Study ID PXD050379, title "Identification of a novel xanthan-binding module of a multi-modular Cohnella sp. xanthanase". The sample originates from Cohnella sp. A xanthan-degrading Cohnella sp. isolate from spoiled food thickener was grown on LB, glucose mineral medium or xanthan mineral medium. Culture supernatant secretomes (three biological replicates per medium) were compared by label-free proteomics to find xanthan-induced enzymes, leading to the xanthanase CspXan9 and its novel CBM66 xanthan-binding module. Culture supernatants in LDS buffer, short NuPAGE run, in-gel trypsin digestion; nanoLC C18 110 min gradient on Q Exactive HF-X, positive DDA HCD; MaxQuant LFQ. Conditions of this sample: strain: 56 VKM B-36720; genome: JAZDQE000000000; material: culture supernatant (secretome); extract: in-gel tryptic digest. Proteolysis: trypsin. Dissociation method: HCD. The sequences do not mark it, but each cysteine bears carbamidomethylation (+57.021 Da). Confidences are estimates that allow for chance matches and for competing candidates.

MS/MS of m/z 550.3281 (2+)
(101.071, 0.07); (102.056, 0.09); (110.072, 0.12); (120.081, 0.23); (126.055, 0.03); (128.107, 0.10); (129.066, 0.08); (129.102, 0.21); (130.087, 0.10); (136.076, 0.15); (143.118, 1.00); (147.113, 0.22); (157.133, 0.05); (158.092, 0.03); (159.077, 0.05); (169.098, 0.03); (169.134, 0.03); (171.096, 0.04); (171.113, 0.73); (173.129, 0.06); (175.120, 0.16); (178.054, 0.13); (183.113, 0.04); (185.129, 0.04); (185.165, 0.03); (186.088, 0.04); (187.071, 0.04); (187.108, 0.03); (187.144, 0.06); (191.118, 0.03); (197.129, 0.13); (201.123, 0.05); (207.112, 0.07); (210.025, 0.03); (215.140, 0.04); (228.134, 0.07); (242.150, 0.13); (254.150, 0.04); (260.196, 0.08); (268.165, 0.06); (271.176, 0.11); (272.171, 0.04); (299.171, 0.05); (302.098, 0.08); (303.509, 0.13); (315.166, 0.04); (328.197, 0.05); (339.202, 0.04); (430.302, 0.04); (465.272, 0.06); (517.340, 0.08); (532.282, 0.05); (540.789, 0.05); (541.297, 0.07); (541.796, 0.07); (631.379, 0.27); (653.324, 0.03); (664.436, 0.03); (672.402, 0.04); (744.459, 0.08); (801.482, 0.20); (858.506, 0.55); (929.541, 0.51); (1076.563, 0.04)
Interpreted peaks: 147.113: y1; 260.196: y2; 430.302: y4; 517.340: y5; 631.379: y6; 744.459: y7; 801.482: y8; 858.506: y9; 929.541: y10; 465.272: y10++; 171.113: b2; 242.150: b3; 299.171: b4; 129.102: y1-H2O; 130.087: y1-NH3; 653.324: b8-NH3; 143.118: a2; 271.176: a4; 101.071: internal-AG-CO; 129.066: internal-AG; 157.133: internal-LA-CO; 185.129: internal-LA; 186.088: internal-AGG; 228.134: internal-LN; 315.166: internal-LNS
Shortlist:
1. GLAGGLNSGLLK: 0.99
Chemical formula: C48H86N14O15
Share of listed intensity explained: 65%
Backbone bonds with an ion: 9 of 11
Source protein: ATP synthase gamma chain (atpG, A0ABT6TTS4)
Protein positions: 87-98
Residues the ladder does not order: G1-L2, G9-L10